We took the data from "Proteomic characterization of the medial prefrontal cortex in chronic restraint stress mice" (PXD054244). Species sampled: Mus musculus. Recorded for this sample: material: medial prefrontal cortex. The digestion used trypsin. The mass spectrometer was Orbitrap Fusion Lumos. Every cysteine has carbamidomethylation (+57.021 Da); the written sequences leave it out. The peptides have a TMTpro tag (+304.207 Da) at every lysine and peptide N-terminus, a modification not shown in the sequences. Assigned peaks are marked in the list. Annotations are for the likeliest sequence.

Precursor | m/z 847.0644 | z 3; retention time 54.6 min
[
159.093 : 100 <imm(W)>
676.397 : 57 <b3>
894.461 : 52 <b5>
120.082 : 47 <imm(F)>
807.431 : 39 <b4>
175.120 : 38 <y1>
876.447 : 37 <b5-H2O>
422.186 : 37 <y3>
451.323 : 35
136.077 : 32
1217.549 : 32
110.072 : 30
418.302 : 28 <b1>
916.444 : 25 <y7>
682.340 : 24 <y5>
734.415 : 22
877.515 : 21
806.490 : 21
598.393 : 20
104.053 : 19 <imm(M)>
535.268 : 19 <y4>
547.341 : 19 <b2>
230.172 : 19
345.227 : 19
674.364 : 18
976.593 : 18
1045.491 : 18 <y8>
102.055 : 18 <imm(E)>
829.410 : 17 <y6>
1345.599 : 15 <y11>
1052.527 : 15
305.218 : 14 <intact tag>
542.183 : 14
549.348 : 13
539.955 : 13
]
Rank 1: LEEMSWNQGDESFFLSCR
Assignment confidence: firm
Modifications: only the fixed ones; Chemical formula: C104[13C]7H164N26[15N]2O36S2; Error: +9.2 ppm; Bonds covered: 13 of 17; Protein match: DnaJ homolog subfamily C member 24 (Dnajc24, Q91ZF0); Protein positions: 98-115; Organism: Mus musculus; Precursor neutral mass: 2538.171 Da